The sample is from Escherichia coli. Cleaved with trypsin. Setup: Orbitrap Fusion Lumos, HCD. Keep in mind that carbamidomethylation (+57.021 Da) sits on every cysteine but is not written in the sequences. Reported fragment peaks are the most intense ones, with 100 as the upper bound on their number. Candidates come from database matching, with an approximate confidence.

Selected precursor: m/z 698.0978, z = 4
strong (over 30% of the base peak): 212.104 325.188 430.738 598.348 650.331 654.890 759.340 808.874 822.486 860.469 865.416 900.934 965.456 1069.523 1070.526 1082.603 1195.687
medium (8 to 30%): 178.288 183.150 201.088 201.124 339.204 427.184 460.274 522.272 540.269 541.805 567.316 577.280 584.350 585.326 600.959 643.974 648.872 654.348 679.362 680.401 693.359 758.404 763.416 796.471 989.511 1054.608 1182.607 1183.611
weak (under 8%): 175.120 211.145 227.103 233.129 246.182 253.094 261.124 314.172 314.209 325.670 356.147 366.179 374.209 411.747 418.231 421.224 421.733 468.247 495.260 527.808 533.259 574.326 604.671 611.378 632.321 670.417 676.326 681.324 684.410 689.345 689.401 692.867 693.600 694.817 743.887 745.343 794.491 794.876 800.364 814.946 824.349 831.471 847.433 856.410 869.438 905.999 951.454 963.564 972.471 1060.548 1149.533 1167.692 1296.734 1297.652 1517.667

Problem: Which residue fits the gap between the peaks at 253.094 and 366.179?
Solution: The difference is 113.085, which corresponds to leucine or isoleucine (L/I), residue mass 113.084.

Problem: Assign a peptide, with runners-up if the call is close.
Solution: DHLLDELDHNWEVLAEPIQTVM(+15.99)R
ID confidence: 99%
Competing matches: nothing close

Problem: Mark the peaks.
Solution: 175.120 y1, 183.150 internal PI-CO, 201.088 internal AE, 201.124 internal TV, 211.145 internal PI, 227.103 internal EP, 253.094 b2, 314.172 internal LAE, 325.670 y5(2+), 339.204 internal PIQ, 366.179 b3, 421.224 y3, 421.733 y7-H2O(2+), 430.738 y7(2+), 468.247 internal EPIQ, 495.260 y8(2+), 522.272 y4, 577.280 b14(3+), 600.959 b15(3+), 632.321 y5-H2O, 643.974 b16(3+), 650.331 y5, 676.326 b17(3+), 692.867 y12-NH3(2+), 693.600 prec-H2O(4+), 694.817 b11(2+), 759.340 b12(2+), 763.416 y6, 796.471 y7-CH4SO, 800.364 b13-NH3(2+), 808.874 b13(2+), 856.410 b14-H2O(2+), 860.469 y7, 865.416 b14(2+), 900.934 b15(2+), 951.454 b8, 965.456 b16(2+), 989.511 y8, 1060.548 y9, 1070.526 b18(2+), 1517.667 b12

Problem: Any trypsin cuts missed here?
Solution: No missed cleavages.

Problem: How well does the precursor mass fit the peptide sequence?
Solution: Since the calculated m/z is 698.0945, the error works out to +4.7 ppm.

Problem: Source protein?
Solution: Adenylosuccinate lyase (purB, P0AB89), residues 372 to 394.

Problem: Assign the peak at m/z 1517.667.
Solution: At m/z 1517.667 the ion is b12, which denotes the first 12 residues (DHLLDELDHNWE), charge 1+.